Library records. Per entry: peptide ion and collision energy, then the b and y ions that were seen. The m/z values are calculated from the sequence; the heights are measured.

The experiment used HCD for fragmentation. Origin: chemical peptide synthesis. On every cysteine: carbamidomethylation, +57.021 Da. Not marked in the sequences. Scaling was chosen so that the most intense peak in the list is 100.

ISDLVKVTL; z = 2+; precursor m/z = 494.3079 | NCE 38
1) 316.150 | 100 = b3
2) 201.123 | 39 = b2
3) 460.313 | 34 = y4
4) 233.150 | 17 = y2
5) 559.381 | 12 = y5
6) 132.102 | 12 = y1
7) 874.524 | 5 = y8
8) 429.234 | 4 = b4
9) 656.398 | 4 = b6
10) 672.465 | 4 = y6
11) 755.466 | 3 = b7
12) 528.303 | 3 = b5
13) 856.514 | 3 = b8
14) 332.218 | 3 = y3
15) 787.492 | 3 = y7

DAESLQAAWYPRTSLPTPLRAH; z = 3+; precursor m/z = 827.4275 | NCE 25
1) 983.026 | 100 = y17++
2) 918.997 | 95 = y16++
3) 847.960 | 65 = y14++
4) 883.478 | 60 = y15++
5) 673.389 | 57 = y12++
6) 156.077 | 56 = y1
7) 754.920 | 50 = y13++
8) 1083.084 | 50 = y19++
9) 791.452 | 42 = y7
10) 1039.568 | 35 = y18++
11) 187.071 | 22 = b2
12) 786.363 | 21 = b8
13) 715.326 | 18 = b7
14) 316.114 | 18 = b3
15) 396.230 | 16 = y7++
16) 403.146 | 13 = b4
17) 516.230 | 11 = b5
18) 972.442 | 10 = b9
19) 644.289 | 10 = b6
20) 593.352 | 6 = y5

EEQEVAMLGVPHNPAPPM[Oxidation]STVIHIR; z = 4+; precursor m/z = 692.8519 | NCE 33
1) 583.821 | 100 = y10++
2) 538.346 | 16 = y4
3) 841.943 | 16 = y15++
4) 825.494 | 15 = y7
5) 1166.635 | 13 = y10
6) 1069.582 | 13 = y9
7) 535.295 | 11 = y9++
8) 425.262 | 9 = y3
9) 637.414 | 8 = y5
10) 516.194 | 8 = b4
11) 387.151 | 7 = b3
12) 259.092 | 7 = b2
13) 561.631 | 7 = y15+++
14) 919.988 | 7 = y17++
15) 1334.725 | 7 = y12
16) 175.119 | 5 = y1
17) 667.866 | 5 = y12++
18) 976.530 | 5 = y18++
19) 738.462 | 5 = y6
20) 972.530 | 4 = y8
21) 619.340 | 4 = y11++
22) 724.888 | 3 = y13++
23) 615.262 | 3 = b5
24) 686.299 | 3 = b6
25) 288.203 | 3 = y2
26) 613.661 | 3 = y17+++
27) 651.356 | 3 = y18+++
28) 1077.569 | 2 = y20++
29) 793.417 | 2 = y14++
30) 695.036 | 2 = y19+++
31) 213.135 | 2 = y3++
32) 413.251 | 2 = y7++
33) 269.677 | 2 = y4++
34) 891.478 | 1 = y16++
35) 1042.051 | 1 = y19++
36) 529.280 | 1 = y14+++
37) 486.768 | 1 = y8++
38) 369.735 | 1 = y6++
39) 718.715 | 1 = y20+++
40) 817.340 | 1 = b7
41) 801.883 | 1 = b15++
42) 319.211 | 1 = y5++
43) 1448.768 | 1 = y13
44) 717.838 | 1 = b13++

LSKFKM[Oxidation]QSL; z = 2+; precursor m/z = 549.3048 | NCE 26
1) 492.763 | 100 = y8++
2) 449.247 | 83 = y7++
3) 769.391 | 55 = y6
4) 483.758 | 49 = b8++
5) 622.323 | 21 = y5
6) 201.123 | 19 = b2
7) 897.486 | 18 = y7
8) 219.134 | 17 = y2
9) 476.287 | 16 = b4
10) 984.518 | 15 = y8
11) 440.241 | 15 = b7++
12) 879.476 | 13 = b7
13) 494.228 | 11 = y4
14) 329.218 | 10 = b3
15) 604.382 | 9 = b5
16) 751.417 | 6 = b6
17) 347.193 | 4 = y3
18) 966.508 | 4 = b8
19) 132.102 | 3 = y1

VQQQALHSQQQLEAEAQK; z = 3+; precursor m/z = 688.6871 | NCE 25
1) 918.964 | 100 = y16++
2) 228.134 | 38 = b2
3) 854.934 | 23 = y15++
4) 790.905 | 19 = y14++
5) 788.415 | 16 = y7
6) 675.331 | 14 = y6
7) 638.823 | 13 = b11++
8) 755.386 | 12 = y13++
9) 698.844 | 12 = y12++
10) 546.288 | 10 = y5
11) 916.473 | 9 = y8
12) 695.365 | 8 = b12++
13) 147.113 | 8 = y1
14) 574.794 | 7 = b10++
15) 1148.581 | 7 = b10
16) 356.193 | 7 = b3
17) 759.887 | 6 = b13++

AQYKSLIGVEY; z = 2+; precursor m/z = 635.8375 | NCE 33
1) 182.081 | 100 = y1
2) 861.483 | 58 = b8
3) 200.103 | 52 = b2
4) 311.124 | 21 = y2
5) 691.377 | 21 = b6
6) 960.551 | 21 = b9
7) 804.461 | 19 = b7
8) 1071.572 | 13 = y9
9) 363.166 | 11 = b3
10) 578.293 | 9 = b5
11) 1089.594 | 7 = b10
12) 908.509 | 6 = y8
13) 491.261 | 5 = b4
14) 431.245 | 2 = b8++
15) 580.298 | 2 = y5

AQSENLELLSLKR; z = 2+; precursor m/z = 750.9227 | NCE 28
1) 1301.742 | 100 = y11
2) 858.541 | 64 = y7
3) 200.103 | 61 = b2
4) 651.375 | 54 = y11++
5) 1085.668 | 44 = y9
6) 729.498 | 43 = y6
7) 503.330 | 39 = y4
8) 616.414 | 32 = y5
9) 971.625 | 29 = y8
10) 1214.710 | 22 = y10
11) 175.119 | 20 = y1
12) 715.404 | 14 = y12++
13) 287.135 | 12 = b3
14) 416.298 | 9 = y3
15) 607.859 | 8 = y10++
16) 643.305 | 8 = b6
17) 303.214 | 8 = y2
18) 543.338 | 6 = y9++
19) 772.347 | 5 = b7
20) 998.515 | 5 = b9
21) 530.221 | 4 = b5
22) 885.431 | 2 = b8
23) 486.316 | 2 = y8++
24) 416.178 | 2 = b4

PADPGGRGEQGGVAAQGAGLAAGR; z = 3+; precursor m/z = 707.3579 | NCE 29
1) 708.342 | 100 = b8
2) 918.975 | 83 = y21++
3) 672.379 | 56 = y8
4) 284.124 | 50 = b3
5) 625.300 | 26 = b14++
6) 800.437 | 26 = y9
7) 871.474 | 26 = y10
8) 544.320 | 23 = y6
9) 976.488 | 23 = y22++
10) 942.512 | 22 = y11
11) 540.247 | 22 = b12++
12) 169.097 | 19 = b2
13) 589.781 | 19 = b13++
14) 724.847 | 13 = b16++
15) 660.818 | 13 = b15++
16) 615.357 | 11 = y7
17) 374.215 | 9 = y4
18) 1012.007 | 9 = y23++
19) 1079.486 | 7 = b12
20) 1178.555 | 6 = b13
21) 303.178 | 6 = y3
22) 870.448 | 6 = y20++
23) 753.358 | 5 = b17++
24) 487.299 | 4 = y5
25) 1249.592 | 4 = b14
26) 965.444 | 4 = b10
27) 1320.629 | 3 = b15
28) 175.119 | 3 = y1
29) 232.140 | 3 = y2
30) 837.385 | 3 = b9
31) 400.722 | 3 = y9++
32) 483.225 | 3 = b10++
33) 521.294 | 3 = y12++
34) 817.388 | 3 = b19++
35) 511.736 | 2 = b11++
36) 436.241 | 2 = y10++

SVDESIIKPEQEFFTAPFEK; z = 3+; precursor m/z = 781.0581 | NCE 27
1) 1078.033 | 100 = y18++
2) 799.398 | 64 = y13++
3) 187.108 | 63 = b2
4) 955.999 | 56 = y16++
5) 839.430 | 55 = y7
6) 912.483 | 46 = y15++
7) 520.277 | 41 = y4
8) 692.361 | 40 = y6
9) 147.113 | 37 = y1
10) 735.351 | 34 = y12++
11) 1020.520 | 32 = y17++
12) 1469.695 | 29 = y12
13) 855.940 | 27 = y14++
14) 986.498 | 27 = y8
15) 1098.568 | 25 = b10
16) 302.135 | 24 = b3
17) 591.314 | 18 = y5
18) 276.155 | 17 = y2

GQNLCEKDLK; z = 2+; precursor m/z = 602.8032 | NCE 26
1) 945.409 | 100 = b8
2) 260.197 | 96 = y2
3) 1019.519 | 39 = y8
4) 792.392 | 38 = y6
5) 510.263 | 32 = y8++
6) 186.087 | 30 = b2
7) 147.113 | 26 = y1
8) 905.476 | 20 = y7
9) 300.130 | 18 = b3
10) 1058.494 | 16 = b9
11) 503.319 | 13 = y4
12) 375.224 | 10 = y3
13) 413.214 | 9 = b4
14) 632.361 | 9 = y5
15) 702.288 | 4 = b6

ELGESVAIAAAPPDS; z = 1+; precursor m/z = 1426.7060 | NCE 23
1) 1012.531 | 100 = b11
2) 415.182 | 57 = y4
3) 941.494 | 37 = b10
4) 870.457 | 17 = b9
5) 799.420 | 12 = b8
6) 686.336 | 7 = b7
7) 628.294 | 6 = y7
8) 1109.584 | 3 = b12
9) 741.378 | 3 = y8
10) 615.298 | 2 = b6
11) 486.219 | 2 = y5
12) 1321.663 | 1 = b14
13) 429.198 | 1 = b4
14) 1184.579 | 1 = y13

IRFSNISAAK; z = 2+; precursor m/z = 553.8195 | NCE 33
1) 889.489 | 100 = b8
2) 147.113 | 92 = y1
3) 618.336 | 83 = b5
4) 960.526 | 80 = b9
5) 218.150 | 78 = y2
6) 818.452 | 54 = b7
7) 731.420 | 47 = b6
8) 289.187 | 30 = y3
9) 376.219 | 28 = y4
10) 409.730 | 22 = b7++
11) 837.446 | 21 = y8
12) 270.192 | 9 = b2
13) 366.214 | 7 = b6++
14) 445.248 | 6 = b8++
15) 690.378 | 6 = y7
16) 309.672 | 5 = b5++
17) 504.293 | 5 = b4
18) 497.277 | 4 = y9++
19) 489.303 | 4 = y5
20) 603.346 | 2 = y6
21) 417.261 | 2 = b3

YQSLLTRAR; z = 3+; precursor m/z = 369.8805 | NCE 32
1) 408.756 | 100 = y7++
2) 472.785 | 39 = y8++
3) 175.119 | 19 = y1
4) 308.698 | 11 = y5++
5) 365.240 | 11 = y6++
6) 246.156 | 7 = y2
7) 616.389 | 7 = y5
8) 503.305 | 6 = y4
9) 292.129 | 4 = b2
10) 252.156 | 4 = y4++
11) 729.473 | 2 = y6
12) 402.257 | 2 = y3
13) 816.505 | 1 = y7
14) 201.632 | 1 = y3++
15) 379.161 | 1 = b3

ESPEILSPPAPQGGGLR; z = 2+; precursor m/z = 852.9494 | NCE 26
1) 949.521 | 100 = y10
2) 1036.553 | 49 = y11
3) 1149.637 | 23 = y12
4) 756.377 | 18 = b7
5) 744.912 | 16 = y15++
6) 475.264 | 14 = y10++
7) 852.469 | 14 = y9
8) 669.345 | 13 = b6
9) 556.261 | 13 = b5
10) 853.430 | 11 = b8
11) 684.379 | 8 = y7
12) 443.177 | 6 = b4
13) 1262.722 | 3 = y13
14) 1021.520 | 2 = b10
15) 518.780 | 1 = y11++
16) 459.267 | 1 = y5
17) 314.135 | 1 = b3
18) 175.119 | 1 = y1
19) 1391.764 | 1 = y14
20) 788.428 | 1 = y16++
21) 755.416 | 1 = y8
22) 345.224 | 1 = y3
23) 217.082 | 1 = b2
24) 426.738 | 1 = y9++
25) 402.246 | 1 = y4